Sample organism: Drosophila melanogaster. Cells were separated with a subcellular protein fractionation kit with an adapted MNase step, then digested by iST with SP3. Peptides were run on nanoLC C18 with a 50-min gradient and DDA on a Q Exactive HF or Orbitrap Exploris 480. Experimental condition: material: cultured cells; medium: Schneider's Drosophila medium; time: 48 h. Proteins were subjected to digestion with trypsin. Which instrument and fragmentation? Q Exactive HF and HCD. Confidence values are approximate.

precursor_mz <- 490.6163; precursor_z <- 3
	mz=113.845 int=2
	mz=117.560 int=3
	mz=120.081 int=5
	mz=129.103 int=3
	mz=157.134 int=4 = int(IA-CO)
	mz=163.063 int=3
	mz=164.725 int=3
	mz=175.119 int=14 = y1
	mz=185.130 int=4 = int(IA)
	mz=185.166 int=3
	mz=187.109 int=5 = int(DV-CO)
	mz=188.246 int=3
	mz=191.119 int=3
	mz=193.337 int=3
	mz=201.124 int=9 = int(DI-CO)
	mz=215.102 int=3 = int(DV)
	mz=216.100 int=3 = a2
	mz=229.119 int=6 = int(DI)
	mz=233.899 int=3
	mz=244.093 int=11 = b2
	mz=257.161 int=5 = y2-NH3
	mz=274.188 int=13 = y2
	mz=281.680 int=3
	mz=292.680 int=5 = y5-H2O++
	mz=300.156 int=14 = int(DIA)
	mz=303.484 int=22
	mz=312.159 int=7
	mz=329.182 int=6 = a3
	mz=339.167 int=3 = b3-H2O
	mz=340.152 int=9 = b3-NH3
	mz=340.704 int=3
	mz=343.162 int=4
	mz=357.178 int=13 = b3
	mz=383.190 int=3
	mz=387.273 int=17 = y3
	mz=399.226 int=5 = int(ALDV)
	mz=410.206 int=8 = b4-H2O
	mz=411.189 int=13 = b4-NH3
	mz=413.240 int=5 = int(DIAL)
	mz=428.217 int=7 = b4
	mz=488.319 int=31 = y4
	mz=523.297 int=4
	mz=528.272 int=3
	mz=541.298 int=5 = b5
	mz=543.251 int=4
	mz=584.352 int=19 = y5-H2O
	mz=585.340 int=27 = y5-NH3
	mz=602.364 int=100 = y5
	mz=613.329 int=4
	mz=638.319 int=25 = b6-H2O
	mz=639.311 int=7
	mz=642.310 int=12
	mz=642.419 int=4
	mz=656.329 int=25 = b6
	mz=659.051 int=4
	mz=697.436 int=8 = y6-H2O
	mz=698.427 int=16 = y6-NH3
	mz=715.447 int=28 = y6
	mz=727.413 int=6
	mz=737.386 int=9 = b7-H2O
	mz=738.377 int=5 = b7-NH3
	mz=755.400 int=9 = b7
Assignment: QDIALDVLNTIVR
Assignment confidence: 0.99
Elemental formula: C64H112N18O21 | Error: +1.4 ppm | Explained intensity: 80% | Cleavages seen: 11 of 12 | Protein: Importin-9 (Ipo9, Q9VGP4) | Residues: 659-671 | Stretches of unproven order: Q1-D2